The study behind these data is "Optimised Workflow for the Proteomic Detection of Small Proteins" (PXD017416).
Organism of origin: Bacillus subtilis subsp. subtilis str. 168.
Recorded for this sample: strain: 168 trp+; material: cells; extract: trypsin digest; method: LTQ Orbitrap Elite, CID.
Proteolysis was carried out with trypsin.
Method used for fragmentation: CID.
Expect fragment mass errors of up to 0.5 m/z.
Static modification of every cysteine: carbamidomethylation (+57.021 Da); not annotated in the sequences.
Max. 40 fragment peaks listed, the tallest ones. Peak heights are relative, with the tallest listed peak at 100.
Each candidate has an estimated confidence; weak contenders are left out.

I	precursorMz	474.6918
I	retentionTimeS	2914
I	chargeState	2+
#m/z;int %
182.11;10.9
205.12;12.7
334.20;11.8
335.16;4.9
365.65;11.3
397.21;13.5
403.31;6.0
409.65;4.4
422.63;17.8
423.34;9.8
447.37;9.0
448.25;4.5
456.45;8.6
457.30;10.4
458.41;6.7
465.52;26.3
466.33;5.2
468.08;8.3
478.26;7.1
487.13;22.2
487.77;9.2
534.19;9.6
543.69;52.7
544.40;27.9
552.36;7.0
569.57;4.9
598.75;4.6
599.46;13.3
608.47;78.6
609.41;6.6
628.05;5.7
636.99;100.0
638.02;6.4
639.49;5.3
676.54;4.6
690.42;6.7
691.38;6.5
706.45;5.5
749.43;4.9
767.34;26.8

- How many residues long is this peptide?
  The peptide has 7 residues.

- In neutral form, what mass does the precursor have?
  First m/z − 1.00728, then × 2: 947.369 Da.

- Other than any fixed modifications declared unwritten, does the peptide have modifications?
  No, none.

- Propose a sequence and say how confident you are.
  EQYMSQY
Confidence in the match: highly likely

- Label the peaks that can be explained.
  y1 182.11
y3 397.21
b4 552.36
b6 767.34
b3-18 403.31
b4-18 534.19
b6-18 749.43
p-18(2+) 465.52

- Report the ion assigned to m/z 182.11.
  The peak at m/z 182.11 is assigned to y1, which represents the last residue (Y), charge 1+.

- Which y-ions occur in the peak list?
  y1 and y3.